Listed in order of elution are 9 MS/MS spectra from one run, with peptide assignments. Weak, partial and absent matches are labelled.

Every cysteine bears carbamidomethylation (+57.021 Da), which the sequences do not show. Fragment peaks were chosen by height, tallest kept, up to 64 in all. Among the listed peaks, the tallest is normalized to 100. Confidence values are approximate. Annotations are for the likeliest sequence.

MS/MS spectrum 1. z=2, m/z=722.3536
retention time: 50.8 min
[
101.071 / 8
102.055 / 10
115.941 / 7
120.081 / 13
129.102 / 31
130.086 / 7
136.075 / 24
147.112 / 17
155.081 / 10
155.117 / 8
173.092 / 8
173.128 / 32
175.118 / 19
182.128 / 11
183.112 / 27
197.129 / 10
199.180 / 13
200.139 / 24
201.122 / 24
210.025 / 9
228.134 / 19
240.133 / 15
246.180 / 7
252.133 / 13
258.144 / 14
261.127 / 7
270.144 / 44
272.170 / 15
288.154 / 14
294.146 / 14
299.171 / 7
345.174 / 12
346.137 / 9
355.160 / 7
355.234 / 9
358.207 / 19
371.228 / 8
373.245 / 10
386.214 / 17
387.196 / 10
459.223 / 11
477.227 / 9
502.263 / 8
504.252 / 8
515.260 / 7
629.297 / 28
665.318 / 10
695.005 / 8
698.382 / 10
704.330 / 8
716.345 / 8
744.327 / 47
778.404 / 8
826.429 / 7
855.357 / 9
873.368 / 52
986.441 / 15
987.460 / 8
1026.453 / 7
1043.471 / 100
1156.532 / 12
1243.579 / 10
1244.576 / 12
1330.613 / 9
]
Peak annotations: y1 175.118; y3 386.214; y4 515.260; y5 629.297; y6 744.327; y7 873.368; y8 986.441; y9 1043.471; y11 1243.579; y12 1330.613; b2 201.122; b3 288.154; y7-H2O 855.357; y9-NH3 1026.453; b2-H2O 183.112; b3-H2O 270.144; a2 173.128; internal-SIG-H2O 240.133; internal-SIG 258.144; internal-SSIG 345.174; internal-SIGL 371.228; immonium E 102.055; y11+i 1244.576
Best candidate: LSSIGLEN[+0.9840]NEPNR - 85%; alternatively other - 15%
Calculated monoisotopic mass: 1442.7001 Da; Mass error: -5.2 ppm; Backbone bonds with an ion: 11 of 12; Order not fixed by the main ion series: P11-N12

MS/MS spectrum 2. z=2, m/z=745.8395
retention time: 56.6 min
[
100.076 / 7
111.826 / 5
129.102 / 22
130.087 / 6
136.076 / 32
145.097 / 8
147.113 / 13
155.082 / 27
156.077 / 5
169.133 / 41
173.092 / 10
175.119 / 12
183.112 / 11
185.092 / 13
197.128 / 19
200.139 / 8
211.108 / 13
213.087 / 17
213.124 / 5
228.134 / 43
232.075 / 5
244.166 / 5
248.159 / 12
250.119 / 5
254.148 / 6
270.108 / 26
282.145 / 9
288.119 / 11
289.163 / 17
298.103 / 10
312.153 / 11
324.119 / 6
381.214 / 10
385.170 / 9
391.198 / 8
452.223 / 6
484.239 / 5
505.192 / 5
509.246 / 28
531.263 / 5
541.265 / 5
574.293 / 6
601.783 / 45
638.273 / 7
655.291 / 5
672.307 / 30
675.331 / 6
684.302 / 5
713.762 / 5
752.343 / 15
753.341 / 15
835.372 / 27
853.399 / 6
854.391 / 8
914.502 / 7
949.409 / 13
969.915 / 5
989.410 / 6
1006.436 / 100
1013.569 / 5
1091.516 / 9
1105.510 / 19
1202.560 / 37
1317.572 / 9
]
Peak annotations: y1 175.119; y3 289.163; y4 452.223; y5 509.246; y6 672.307; y7 835.372; y8 949.409; y9 1006.436; y10 1105.510; y11 1202.560; y11(2+) 601.783; y12 1317.572; b2 173.092; b3 288.119; b4 385.170; b5 484.239; b6 541.265; y6-NH3 655.291; y9-NH3 989.410; b2-H2O 155.082; b3-H2O 270.108; b7-NH3 638.273; a2 145.097; internal-PV-CO 169.133; internal-DP-CO 185.092; internal-PV 197.128; internal-DP 213.087; internal-PVG 254.148; internal-DPV 312.153; immonium Y 136.076
Best candidate: ATDPVGNYYGYGGR picked at isotope +1 - 99%
Calculated monoisotopic mass: 1488.6634 Da; Backbone bonds with an ion: 11 of 13; Taxon: Marchantia polymorpha; Order not fixed by the main ion series: A1-T2

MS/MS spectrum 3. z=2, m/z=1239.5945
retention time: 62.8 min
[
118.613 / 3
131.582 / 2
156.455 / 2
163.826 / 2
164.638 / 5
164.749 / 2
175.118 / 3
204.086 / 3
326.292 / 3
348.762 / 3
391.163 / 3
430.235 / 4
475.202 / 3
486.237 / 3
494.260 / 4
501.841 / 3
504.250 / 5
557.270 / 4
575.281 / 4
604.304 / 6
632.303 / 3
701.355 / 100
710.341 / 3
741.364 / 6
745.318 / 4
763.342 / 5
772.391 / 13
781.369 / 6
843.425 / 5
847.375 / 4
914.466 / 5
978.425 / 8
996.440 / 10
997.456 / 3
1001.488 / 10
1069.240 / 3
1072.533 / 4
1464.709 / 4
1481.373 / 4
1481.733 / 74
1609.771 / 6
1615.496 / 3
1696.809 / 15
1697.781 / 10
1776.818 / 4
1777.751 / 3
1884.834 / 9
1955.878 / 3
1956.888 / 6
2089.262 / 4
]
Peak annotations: y1 175.118; y6 604.304; y7 701.355; y8 772.391; y9 843.425; y10 914.466; y11 1001.488; y12 1072.533; y17 1481.733; y17(2+) 741.364; y18 1609.771; y19 1696.809; b8 781.369; b10 996.440; b20 1776.818; y17-NH3 1464.709; b4-H2O 391.163; b5-H2O 504.250; b6-H2O 575.281; b7-H2O 632.303; b8-H2O 763.342; b10-H2O 978.425
Best candidate: YGSTIAGMSQPGSPAASAAAPPSGTSR picked at isotope +1 - 90%
Calculated monoisotopic mass: 2476.1653 Da; Backbone bonds with an ion: 11 of 26; Order not fixed by the main ion series: Y1-M8, P11-A15, P22-S26

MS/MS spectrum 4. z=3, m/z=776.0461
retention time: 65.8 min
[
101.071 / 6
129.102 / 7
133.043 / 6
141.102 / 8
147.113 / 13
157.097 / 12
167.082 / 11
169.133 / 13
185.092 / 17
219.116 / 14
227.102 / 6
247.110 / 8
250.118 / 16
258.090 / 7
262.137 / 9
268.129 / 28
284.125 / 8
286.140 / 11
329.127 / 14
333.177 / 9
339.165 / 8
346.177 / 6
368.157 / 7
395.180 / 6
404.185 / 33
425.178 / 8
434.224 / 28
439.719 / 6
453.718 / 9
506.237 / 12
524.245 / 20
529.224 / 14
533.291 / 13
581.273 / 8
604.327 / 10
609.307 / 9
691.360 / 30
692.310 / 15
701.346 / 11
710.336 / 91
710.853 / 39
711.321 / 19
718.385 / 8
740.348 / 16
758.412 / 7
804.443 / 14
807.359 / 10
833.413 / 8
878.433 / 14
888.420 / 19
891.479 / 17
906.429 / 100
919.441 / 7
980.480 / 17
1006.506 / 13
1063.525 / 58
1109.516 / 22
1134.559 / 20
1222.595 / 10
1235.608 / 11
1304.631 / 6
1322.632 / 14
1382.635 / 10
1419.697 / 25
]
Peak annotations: y1 147.113; y2 262.137; y3 333.177; y4 434.224; y5 533.291; y6 604.327; y7 691.360; y8 804.443; y9 891.479; y10 1006.506; y11 1063.525; y12 1134.559; y13 1235.608; y14 1322.632; y15 1419.697; b3 368.157; b4 425.178; b5 524.245; b6 581.273; b8 807.359; b8(2+) 404.185; b9 906.429; b9(2+) 453.718; y1-H2O 129.102; y13-H2O(2+) 609.307; y14-H2O 1304.631; y15-H2O(2+) 701.346; b5-H2O 506.237; b8-H2O(2+) 395.180; b9-H2O 888.420; a9 878.433; internal-GV 157.097; internal-PS-H2O 167.082; internal-PS 185.092; internal-EP 227.102; internal-VGE-H2O 268.129; internal-GEP 284.125; internal-VGE 286.140; internal-PSTAGD 529.224
Best candidate: ETHGVGEPVPSTAGDSLSAVTADK picked at isotope +1 - 99%
Calculated monoisotopic mass: 2324.1132 Da; Backbone bonds with an ion: 20 of 23; Order not fixed by the main ion series: E1-H3, E7-P8

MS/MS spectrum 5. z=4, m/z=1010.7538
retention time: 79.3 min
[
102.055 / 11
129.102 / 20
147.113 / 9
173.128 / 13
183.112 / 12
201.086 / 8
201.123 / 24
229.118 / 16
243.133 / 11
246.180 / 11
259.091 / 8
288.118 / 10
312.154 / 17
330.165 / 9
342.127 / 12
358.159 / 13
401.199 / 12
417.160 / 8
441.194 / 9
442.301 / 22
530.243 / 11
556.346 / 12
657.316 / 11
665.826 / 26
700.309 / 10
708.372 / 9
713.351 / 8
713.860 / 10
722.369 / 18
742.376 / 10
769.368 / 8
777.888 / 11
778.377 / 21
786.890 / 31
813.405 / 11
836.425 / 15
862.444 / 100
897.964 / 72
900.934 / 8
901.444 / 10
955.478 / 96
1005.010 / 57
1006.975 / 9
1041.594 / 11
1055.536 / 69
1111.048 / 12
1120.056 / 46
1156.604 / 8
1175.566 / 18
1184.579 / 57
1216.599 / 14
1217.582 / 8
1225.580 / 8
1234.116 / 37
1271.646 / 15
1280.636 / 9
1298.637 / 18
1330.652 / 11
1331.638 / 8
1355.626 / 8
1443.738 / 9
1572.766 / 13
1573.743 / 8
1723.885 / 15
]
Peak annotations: y1 147.113; y2 246.180; y3(2+) 173.128; y4 442.301; y5 556.346; y9 1041.594; y11 1271.646; y15 1723.885; y15(2+) 862.444; y16(2+) 897.964; y17(2+) 955.478; y18(2+) 1005.010; y19(2+) 1055.536; y20(2+) 1120.056; y21(2+) 1184.579; y22(2+) 1234.116; y23(2+) 1298.637; b2 201.123; b3 330.165; b4 401.199; b5 530.243; b11 1216.599; b12 1330.652; b12(2+) 665.826; b13 1443.738; b13(2+) 722.369; b14 1572.766; b14(2+) 786.890; b15(2+) 836.425; y1-H2O 129.102; y20-H2O(2+) 1111.048; y21-H2O(2+) 1175.566; b2-H2O 183.112; b3-H2O 312.154; b7-H2O 700.309; b8-H2O 813.405; b12-NH3(2+) 657.316; b13-NH3(2+) 713.860; b14-H2O(2+) 777.888; b14-NH3(2+) 778.377; b18-H2O(2+) 1006.975; internal-EA 201.086; internal-EV 229.118; internal-LE 243.133; internal-EE 259.091; internal-SEA 288.118; internal-EVE 358.159; internal-SEAE 417.160; immonium E 102.055
Best candidate: LSEAETSLKQENLEVEETVDAPQNLDDKEVENPVVK picked at isotope +1 - 99%
Calculated monoisotopic mass: 4037.9805 Da; Backbone bonds with an ion: 22 of 35; Taxon: Marchantia polymorpha; Order not fixed by the main ion series: L1-S2, T6-E11, P22-L25, K28-E31

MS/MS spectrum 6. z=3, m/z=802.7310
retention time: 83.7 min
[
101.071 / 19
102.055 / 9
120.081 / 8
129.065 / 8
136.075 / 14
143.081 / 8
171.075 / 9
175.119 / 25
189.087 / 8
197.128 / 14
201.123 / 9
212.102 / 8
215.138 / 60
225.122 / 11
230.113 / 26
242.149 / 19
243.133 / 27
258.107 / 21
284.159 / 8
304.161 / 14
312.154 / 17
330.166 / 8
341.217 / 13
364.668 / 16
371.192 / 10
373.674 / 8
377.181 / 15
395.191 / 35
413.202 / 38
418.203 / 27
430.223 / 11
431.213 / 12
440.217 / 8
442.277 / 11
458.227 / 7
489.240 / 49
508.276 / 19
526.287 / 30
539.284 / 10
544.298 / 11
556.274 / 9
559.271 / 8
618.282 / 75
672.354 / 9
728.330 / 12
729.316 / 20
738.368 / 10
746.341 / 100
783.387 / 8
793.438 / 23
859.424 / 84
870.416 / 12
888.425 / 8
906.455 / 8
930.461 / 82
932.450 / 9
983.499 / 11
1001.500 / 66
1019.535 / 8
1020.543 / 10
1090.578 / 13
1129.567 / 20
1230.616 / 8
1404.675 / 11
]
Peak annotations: y1 175.119; y2 304.161; y3 418.203; y4 489.240; y5 618.282; y6 746.341; y6(2+) 373.674; y7 859.424; y8 930.461; b2 243.133; b3 330.166; b4 431.213; b5 544.298; b6 672.354; b8 888.425; b13 1404.675; y6-H2O 728.330; y6-NH3 729.316; y6-H2O(2+) 364.668; y10-H2O(2+) 556.274; b2-H2O 225.122; b3-H2O 312.154; b4-H2O 413.202; b5-H2O 526.287; b7-H2O 783.387; b8-H2O 870.416; b9-H2O 983.499; a1 102.055; a2 215.138; internal-AA 143.081; internal-ST-H2O 171.075; internal-ST 189.087; internal-IS 201.123; internal-TQ-H2O 212.102; internal-TQ 230.113; internal-IQ 242.149; internal-QE 258.107; internal-IQE 371.192; internal-IQES 458.227; immonium Q 101.071
Best candidate: EISTIQESLSSTQAALQEANER picked at isotope +1 - 99%
Calculated monoisotopic mass: 2404.1718 Da; Backbone bonds with an ion: 15 of 21; Taxon: Marchantia polymorpha; Order not fixed by the main ion series: E1-I2, E7-S8, L9-Q13

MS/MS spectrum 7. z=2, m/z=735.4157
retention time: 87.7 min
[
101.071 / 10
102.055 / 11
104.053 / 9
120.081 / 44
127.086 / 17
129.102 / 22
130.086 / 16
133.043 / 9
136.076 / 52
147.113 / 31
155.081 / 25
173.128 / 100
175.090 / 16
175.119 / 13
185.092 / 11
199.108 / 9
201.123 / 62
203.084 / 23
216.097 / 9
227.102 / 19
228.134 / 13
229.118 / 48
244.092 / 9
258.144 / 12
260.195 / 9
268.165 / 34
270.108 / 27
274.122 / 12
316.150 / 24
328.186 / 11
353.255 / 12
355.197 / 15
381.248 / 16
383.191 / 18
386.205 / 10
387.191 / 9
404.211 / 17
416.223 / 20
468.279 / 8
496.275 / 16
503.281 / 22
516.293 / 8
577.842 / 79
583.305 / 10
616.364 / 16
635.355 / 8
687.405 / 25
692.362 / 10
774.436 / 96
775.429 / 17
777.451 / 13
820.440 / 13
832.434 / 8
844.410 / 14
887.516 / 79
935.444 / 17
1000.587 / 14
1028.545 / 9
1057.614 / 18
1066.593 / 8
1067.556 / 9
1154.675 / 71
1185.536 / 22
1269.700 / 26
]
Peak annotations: y1 147.113; y3 404.211; y4 503.281; y5 616.364; y6 687.405; y7 774.436; y8 887.516; y9 1000.587; y10 1057.614; y11 1154.675; y11(2+) 577.842; y12 1269.700; y12(2+) 635.355; b2 201.123; b3 316.150; b6 583.305; y1-H2O 129.102; y1-NH3 130.086; y2-H2O 258.144; y3-H2O 386.205; y3-NH3 387.191; a2 173.128; internal-PG-CO 127.086; internal-PG 155.081; internal-VQ 228.134; internal-ID 229.118; internal-PGL 268.165; internal-DPG 270.108; internal-PGLL 381.248; internal-IDPG 383.191; internal-PGLLS 468.279; immonium Q 101.071
Best candidate: SIDPGLLSAIVQQ[+0.9840]K - 70%; alternatively SIDPGLLSAIVQ[+0.9840]QK - 30%
Too few site-determining ions to place the modification firmly.
Taxon: Marchantia polymorpha

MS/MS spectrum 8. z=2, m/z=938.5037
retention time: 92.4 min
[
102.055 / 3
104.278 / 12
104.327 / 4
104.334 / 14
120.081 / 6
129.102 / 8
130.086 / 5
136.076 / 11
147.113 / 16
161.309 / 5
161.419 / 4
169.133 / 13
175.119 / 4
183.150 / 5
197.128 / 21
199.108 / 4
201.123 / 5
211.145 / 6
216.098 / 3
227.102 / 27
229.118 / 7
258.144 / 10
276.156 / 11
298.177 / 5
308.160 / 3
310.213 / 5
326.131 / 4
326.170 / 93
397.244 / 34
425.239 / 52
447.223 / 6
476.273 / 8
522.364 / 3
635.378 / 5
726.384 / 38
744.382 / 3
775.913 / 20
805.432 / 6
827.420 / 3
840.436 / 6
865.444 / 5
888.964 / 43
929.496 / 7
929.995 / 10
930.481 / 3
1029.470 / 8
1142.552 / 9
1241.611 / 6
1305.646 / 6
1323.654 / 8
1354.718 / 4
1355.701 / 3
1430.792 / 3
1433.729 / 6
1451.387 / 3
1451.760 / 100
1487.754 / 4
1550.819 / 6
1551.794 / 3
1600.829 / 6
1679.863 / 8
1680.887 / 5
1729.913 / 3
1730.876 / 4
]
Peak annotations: y1 147.113; y2 276.156; y4 476.273; y7 805.432; y9 1029.470; y10 1142.552; y11 1241.611; y12 1354.718; y13 1451.760; y13(2+) 726.384; y14 1550.819; y14(2+) 775.913; y15 1679.863; y15(2+) 840.436; y16(2+) 888.964; b2 197.128; b3 326.170; b4 425.239; b6 635.378; b14 1487.754; b15 1600.829; b16 1729.913; y1-H2O 129.102; y1-NH3 130.086; y2-H2O 258.144; y13-H2O 1433.729; b3-H2O 308.160; a2 169.133; a3 298.177; a4 397.244; precursor-H2O(2+) 929.496; precursor-NH3(2+) 929.995; internal-PL-CO 183.150; internal-PE-CO 199.108; internal-LS 201.123; internal-PL 211.145; internal-PE 227.102; internal-EV 229.118; internal-VPL 310.213; immonium E 102.055
Best candidate: VPEVPLVLSDTVESIEK with a sodium ion in place of a proton (+21.982 Da) (unlocalised) - 90%
Taxon: Marchantia polymorpha

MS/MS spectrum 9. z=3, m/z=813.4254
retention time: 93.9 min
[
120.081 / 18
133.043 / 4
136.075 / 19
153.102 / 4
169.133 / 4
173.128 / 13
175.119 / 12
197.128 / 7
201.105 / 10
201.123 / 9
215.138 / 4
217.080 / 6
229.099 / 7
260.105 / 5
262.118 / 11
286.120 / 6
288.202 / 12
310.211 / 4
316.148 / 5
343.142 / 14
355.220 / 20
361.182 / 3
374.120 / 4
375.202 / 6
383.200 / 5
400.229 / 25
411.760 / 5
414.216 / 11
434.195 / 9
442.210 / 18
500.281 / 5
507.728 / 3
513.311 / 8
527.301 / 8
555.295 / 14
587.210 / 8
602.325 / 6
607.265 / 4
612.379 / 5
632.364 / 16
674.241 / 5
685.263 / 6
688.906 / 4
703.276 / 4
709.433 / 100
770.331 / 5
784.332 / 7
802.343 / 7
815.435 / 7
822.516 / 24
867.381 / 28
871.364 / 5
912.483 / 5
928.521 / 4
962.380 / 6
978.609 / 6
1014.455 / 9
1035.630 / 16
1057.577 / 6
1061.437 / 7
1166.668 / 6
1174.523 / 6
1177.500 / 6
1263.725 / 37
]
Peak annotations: y1 175.119; y3 400.229; y4 513.311; y5 612.379; y6 709.433; y6(2+) 355.220; y7 822.516; y7(2+) 411.760; y9 978.609; y10 1035.630; y11 1166.668; y12 1263.725; y12(2+) 632.364; y13(2+) 688.906; b2 201.123; b6 703.276; b7 802.343; b8 962.380; b9 1061.437; b10 1174.523; y3-NH3 383.200; b6-H2O 685.263; b7-H2O 784.332; a2 173.128; internal-PV-CO 169.133; internal-PV 197.128; internal-PM-CO 201.105; internal-PM 229.099; internal-VC 260.105; internal-PMG 286.120; internal-VIP 310.211; internal-PMGG 343.142; internal-EED 374.120; internal-PMGGV 442.210; internal-PMGGVL 555.295; immonium C(cam) 133.043
Best candidate: SIEEDEVCVIPMGGVLPVIPQR picked at isotope +1 - 99%
Calculated monoisotopic mass: 2436.2393 Da; Backbone bonds with an ion: 15 of 21; Taxon: Marchantia polymorpha; Order not fixed by the main ion series: S1-I2, E3-E6, G14-V15, P20-Q21

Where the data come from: Material from Marchantia polymorpha was analysed. Experimental condition: run type: fraction series; material: thallus with rhizoids; pooled conditions: Tak-1, Tak-2, Mpfer-1, Mpmri-1; extract: strong cation exchange fractionation; fraction: SCX fraction 5. The peptides result from digestion with trypsin. These are HCD spectra acquired on Q Exactive Plus.